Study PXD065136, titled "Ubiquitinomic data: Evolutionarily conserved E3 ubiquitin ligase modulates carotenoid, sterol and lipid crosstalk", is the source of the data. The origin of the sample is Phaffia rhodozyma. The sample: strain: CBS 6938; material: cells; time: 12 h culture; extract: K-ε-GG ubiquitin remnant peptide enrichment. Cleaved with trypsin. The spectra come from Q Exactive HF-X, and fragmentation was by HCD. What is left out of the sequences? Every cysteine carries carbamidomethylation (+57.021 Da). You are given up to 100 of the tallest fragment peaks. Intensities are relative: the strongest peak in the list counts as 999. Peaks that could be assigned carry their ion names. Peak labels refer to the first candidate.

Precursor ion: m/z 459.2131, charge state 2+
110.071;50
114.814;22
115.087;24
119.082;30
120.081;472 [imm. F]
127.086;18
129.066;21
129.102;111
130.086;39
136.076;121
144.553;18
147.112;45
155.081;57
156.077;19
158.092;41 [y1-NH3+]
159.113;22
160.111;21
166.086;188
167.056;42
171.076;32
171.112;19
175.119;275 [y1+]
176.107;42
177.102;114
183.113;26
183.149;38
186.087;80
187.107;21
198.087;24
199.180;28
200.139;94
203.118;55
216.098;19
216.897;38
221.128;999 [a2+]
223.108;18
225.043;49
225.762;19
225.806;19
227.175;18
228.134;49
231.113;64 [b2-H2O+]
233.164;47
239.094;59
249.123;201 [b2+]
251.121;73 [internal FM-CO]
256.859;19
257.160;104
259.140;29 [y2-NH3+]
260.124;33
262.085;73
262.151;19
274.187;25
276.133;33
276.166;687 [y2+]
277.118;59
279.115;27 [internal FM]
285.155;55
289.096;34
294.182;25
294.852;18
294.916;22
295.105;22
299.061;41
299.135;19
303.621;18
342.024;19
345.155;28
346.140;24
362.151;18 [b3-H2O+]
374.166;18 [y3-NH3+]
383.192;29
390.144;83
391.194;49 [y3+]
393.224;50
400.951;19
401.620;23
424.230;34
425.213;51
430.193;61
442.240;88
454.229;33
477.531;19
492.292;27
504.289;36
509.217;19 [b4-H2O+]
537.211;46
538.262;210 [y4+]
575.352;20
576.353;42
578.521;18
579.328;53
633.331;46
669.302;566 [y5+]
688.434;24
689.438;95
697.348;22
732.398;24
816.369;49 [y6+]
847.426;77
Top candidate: TFMFDTR - 99%
Monoisotopic mass: 916.4113 Da
Error: +0.4 ppm
Cleavages seen: 6 of 6
Protein match: Dynactin subunit 4 (A0A0F7SSP0)
Precursor neutral mass: 916.412 Da